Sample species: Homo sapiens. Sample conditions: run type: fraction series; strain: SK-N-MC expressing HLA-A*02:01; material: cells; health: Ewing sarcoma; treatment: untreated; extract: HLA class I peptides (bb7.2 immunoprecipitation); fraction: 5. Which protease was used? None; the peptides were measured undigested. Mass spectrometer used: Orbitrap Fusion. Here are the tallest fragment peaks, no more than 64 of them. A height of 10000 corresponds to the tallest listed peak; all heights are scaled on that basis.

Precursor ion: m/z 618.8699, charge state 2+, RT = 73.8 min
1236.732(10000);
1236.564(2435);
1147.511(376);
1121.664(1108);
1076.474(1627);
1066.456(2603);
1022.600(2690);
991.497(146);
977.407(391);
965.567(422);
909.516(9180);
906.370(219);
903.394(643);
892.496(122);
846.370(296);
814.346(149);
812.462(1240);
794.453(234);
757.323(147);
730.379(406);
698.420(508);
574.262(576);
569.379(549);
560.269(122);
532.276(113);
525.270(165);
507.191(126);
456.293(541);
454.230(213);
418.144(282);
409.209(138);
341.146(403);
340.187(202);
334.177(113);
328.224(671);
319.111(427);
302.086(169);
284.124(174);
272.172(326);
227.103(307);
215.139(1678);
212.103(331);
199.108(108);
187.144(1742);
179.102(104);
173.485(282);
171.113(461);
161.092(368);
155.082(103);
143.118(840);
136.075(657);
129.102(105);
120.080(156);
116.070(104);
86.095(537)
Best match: TLLPNEIAIRP, probability 99%
Modified residues: none
Calculated monoisotopic mass: 1235.7238 Da
Precursor error: +1.2 ppm
Explained intensity: 68%
Cleavages seen: 8 of 10
Protein match: Outer kinetochore KNL1 complex subunit KNL1 (KNL1, Q8NG31)
Position in protein: 1166-1176
Protein's organism: Homo sapiens
Precursor neutral mass: 1235.725 Da
Order taken from the database: T1-L2, A8-I9
Peak identities:
1236.732(10000) [p];
1236.564(2435) [?];
1147.511(376) [?];
1121.664(1108) [b10];
1076.474(1627) [?];
1066.456(2603) [?];
1022.600(2690) [y9];
991.497(146) [?];
977.407(391) [?];
965.567(422) [b9];
909.516(9180) [y8];
906.370(219) [?];
903.394(643) [?];
892.496(122) [y8-NH3];
846.370(296) [?];
814.346(149) [?];
812.462(1240) [y7];
794.453(234) [y7-H2O];
757.323(147) [?];
730.379(406) [?];
698.420(508) [y6];
574.262(576) [?];
569.379(549) [y5];
560.269(122) [?];
532.276(113) [?];
525.270(165) [int PNEIA];
507.191(126) [?];
456.293(541) [y4];
454.230(213) [int LPNE];
418.144(282) [?];
409.209(138) [?];
341.146(403) [int PNE];
340.187(202) [?];
334.177(113) [?];
328.224(671) [b3];
319.111(427) [?];
302.086(169) [?];
284.124(174) [?];
272.172(326) [y2];
227.103(307) [?];
215.139(1678) [b2];
212.103(331) [int PN];
199.108(108) [?];
187.144(1742) [a2];
179.102(104) [?];
173.485(282) [?];
171.113(461) [?];
161.092(368) [?];
155.082(103) [?];
143.118(840) [?];
136.075(657) [?];
129.102(105) [?];
120.080(156) [?];
116.070(104) [y1];
86.095(537) [immonium L/I]